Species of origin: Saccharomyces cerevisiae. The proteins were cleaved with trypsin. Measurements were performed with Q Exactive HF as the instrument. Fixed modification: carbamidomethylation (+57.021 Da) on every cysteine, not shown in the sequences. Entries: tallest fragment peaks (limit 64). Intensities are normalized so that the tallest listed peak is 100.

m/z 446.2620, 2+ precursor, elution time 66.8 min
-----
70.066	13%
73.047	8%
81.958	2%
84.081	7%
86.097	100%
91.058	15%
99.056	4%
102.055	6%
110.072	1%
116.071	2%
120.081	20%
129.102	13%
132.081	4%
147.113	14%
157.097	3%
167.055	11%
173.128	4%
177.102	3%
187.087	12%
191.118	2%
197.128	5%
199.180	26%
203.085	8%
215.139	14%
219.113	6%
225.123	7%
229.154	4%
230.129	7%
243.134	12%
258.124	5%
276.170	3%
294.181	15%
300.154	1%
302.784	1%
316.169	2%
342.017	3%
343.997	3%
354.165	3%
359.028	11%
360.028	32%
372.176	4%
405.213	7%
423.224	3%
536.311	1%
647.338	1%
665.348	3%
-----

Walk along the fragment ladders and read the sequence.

The precursor m/z of 446.2620 at charge 2+ translates to a neutral mass of 890.509 Da.

y-ion ladder, read starting at the C-terminus, from H2O plus a proton (19.018):
y1 147.113: +128.095 = K
y2 294.181: +147.068 = F
y3 423.224: +129.043 = E
y4 536.311: +113.087 = L/I
y5 665.348: +129.037 = E
The whole peptide (MH+) lies 226.17 above the last y ion, matching tentatively L/I + L/I

Putting the steps together: [226.17]ELEFK. This is not a full sequence. Each L may be isoleucine.

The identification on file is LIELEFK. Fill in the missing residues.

226.17 Da is LI, whose residues add up to 226.168.
Total: 890.511 Da calculated, 890.509 Da from the precursor.

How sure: 99%
Marked peaks: y1 at 147.11 | y2 at 294.18 | y3 at 423.22 | y4 at 536.31 | y5 at 665.35 | y1-H2O at 129.10 | y2-H2O at 276.17 | y3-H2O at 405.21 | y5-H2O at 647.34 | a2 at 199.18 | internal IE-CO at 215.14 | internal IE-H2O at 225.12 | internal IE at 243.13 | internal ELE-H2O at 354.17 | internal ELE at 372.18 | immonium K-NH3 at 84.08 | immonium L/I at 86.10 | immonium E at 102.06 | immonium F at 120.08